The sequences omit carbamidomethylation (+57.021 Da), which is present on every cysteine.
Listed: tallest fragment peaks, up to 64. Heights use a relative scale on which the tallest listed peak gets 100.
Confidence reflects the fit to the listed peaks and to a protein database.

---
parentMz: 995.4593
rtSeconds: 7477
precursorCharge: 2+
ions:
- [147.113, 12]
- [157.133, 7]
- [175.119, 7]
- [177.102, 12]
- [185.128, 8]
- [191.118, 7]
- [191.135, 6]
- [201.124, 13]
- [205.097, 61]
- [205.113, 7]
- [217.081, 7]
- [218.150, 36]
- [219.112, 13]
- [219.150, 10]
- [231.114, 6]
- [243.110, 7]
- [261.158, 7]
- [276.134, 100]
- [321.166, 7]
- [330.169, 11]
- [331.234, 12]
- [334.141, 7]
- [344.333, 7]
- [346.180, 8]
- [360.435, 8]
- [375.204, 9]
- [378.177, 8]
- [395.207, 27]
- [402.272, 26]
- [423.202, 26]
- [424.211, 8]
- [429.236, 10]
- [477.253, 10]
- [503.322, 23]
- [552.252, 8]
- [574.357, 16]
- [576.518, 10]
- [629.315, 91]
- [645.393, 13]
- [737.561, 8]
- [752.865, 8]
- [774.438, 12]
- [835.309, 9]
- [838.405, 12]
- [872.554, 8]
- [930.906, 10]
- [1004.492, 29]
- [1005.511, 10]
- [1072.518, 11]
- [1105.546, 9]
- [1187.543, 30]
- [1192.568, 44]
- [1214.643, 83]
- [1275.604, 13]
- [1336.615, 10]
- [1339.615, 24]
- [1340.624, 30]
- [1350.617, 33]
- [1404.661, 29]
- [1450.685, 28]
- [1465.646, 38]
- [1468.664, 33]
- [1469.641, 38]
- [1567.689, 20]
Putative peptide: GFAFVEM[+15.9949]STDDEAATAIAK
Assignment confidence: 0.99
Modifications: oxidation on M7 | Theoretical neutral mass: 1988.9037 Da | Backbone bonds with an ion: 16 of 18 | Protein: RNA-binding protein (B9G79_11775, A0A1Z3N9T6) | Residues: 45-63 | Organism: Bdellovibrio bacteriovorus | Precursor neutral mass: 1988.904 Da | Stretches of unproven order: G1-F2
Matched peaks: 147.113 = y1, 157.133 = internal AI-CO, 177.102 = a2, 185.128 = internal AI, 191.118 = internal FA-CO, 201.124 = y2-NH3, 205.097 = b2, 217.081 = internal TD, 218.150 = y2, 219.112 = internal FA, 276.134 = b3, 331.234 = y3, 395.207 = a4, 402.272 = y4, 423.202 = b4, 503.322 = y5, 574.357 = y6, 645.393 = y7, 774.438 = y8, 1004.492 = y10, 1105.546 = y11, 1192.568 = y12, 1275.604 = y13-CH4SO, 1339.615 = y13, 1340.624 = y13 M+1, 1468.664 = y14

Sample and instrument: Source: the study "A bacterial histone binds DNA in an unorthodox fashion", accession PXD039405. Conditions of this sample: organism: Bdellovibrio bacteriovorus; material: cells; extract: whole cell extract; method: Q Exactive, HCD, 120 min gradient. Digested with trypsin. The technique used to fragment the peptides was HCD.